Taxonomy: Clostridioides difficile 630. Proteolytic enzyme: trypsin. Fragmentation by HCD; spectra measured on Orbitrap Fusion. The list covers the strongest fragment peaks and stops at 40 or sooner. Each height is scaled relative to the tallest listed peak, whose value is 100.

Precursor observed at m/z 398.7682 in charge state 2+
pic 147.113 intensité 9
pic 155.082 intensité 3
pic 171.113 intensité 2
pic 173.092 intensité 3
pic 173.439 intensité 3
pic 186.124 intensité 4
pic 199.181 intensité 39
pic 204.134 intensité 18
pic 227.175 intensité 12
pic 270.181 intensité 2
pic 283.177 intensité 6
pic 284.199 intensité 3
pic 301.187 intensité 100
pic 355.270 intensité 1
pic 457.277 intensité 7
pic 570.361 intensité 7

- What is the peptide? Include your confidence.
  LLIGVPGK [almost certain]

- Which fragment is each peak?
  147.113  y1
155.082  int PG
171.113  int IG
186.124  y2-H2O
199.181  a2
204.134  y2
227.175  b2
270.181  int IGV
283.177  y3-H2O
284.199  int LIG
301.187  y3
457.277  y5
570.361  y6